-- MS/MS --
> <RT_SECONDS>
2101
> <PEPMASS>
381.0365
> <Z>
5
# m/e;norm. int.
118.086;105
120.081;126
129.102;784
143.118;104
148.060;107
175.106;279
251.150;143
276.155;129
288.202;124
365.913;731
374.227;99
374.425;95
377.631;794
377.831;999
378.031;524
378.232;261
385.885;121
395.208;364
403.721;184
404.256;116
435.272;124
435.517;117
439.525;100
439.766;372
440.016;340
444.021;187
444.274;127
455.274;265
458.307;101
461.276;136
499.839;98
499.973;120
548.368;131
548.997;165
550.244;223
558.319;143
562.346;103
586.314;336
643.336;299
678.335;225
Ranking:
1. KKFMRDPIRILVKKE (0.90)
Modified residues: none
Intensity explained: 58%
Neutral mass: 1900.146 Da
Peak assignments: 120.08 imm. F | 129.10 b2^2 | 148.06 y1 | 276.16 y2 | 365.91 y9^3 | 377.63 prec-17^5 | 377.83 prec-17^5 iso1 | 378.03 prec-17^5 iso2 | 378.23 prec-17^5 iso3 | 395.21 b6-17^2 | 403.72 b6^2 | 499.84 y8^2 | 499.97 b12^3 | 548.37 y9^2 | 549.00 y13^3 | 550.24 internal-FMRD

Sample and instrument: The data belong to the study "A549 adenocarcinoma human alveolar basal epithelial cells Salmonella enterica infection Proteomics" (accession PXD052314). Organisms in this study: Escherichia coli and Homo sapiens. Experimental condition: strain: A549; material: cells. No protease step here; the peptides were measured undigested. Note that the data were acquired on Orbitrap Exploris 480 with HCD fragmentation.